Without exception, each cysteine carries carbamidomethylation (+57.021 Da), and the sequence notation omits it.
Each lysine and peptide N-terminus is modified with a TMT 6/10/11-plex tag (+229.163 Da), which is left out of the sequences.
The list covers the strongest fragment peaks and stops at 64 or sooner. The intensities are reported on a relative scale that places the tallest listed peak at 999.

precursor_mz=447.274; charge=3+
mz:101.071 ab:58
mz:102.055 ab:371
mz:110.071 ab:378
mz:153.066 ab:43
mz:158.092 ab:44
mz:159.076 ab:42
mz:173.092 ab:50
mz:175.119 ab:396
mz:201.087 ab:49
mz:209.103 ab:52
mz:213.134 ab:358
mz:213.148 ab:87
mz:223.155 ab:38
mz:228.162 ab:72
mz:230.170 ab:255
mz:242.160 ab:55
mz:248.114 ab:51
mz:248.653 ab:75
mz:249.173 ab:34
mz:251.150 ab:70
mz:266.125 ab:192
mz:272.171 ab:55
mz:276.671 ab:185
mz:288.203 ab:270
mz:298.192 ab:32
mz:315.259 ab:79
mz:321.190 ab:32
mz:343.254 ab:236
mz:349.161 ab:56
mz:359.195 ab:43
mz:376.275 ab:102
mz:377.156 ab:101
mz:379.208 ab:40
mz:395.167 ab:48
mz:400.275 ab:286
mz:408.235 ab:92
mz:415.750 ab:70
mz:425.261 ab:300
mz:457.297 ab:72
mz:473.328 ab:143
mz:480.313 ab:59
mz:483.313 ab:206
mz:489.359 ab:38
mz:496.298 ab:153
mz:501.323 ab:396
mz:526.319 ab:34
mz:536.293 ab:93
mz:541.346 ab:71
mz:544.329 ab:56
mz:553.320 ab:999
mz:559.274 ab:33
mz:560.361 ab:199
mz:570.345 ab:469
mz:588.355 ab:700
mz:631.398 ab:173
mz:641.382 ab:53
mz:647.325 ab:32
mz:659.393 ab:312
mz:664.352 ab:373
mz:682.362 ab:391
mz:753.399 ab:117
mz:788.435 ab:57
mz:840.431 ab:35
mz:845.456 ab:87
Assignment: LHQQDIK
How sure: 55%
Could also be: KQEAHLR 15%
Different peptides fit this precursor.
Measured neutral mass: 1338.800 Da
Assigned peaks for the leading candidate: 376.275 = y1 +K, 489.359 = y2 +I, 343.254 = b1 +L, 480.313 = b2 +H, 315.259 = a1, 101.071 = imm Q, 110.071 = imm H, 230.170 = whole tag

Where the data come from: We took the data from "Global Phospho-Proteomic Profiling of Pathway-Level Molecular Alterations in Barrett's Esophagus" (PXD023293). Organism: Homo sapiens. Recorded for this sample: material: esophageal biopsy; multiplexed: Barrett's esophagus, paired adjacent normal and non-Barrett's control biopsies. Proteins were subjected to digestion with trypsin. The mass spectrometer was Q Exactive HF-X. Fragment peaks have been charge-reduced to 1+ wherever their charge could be determined.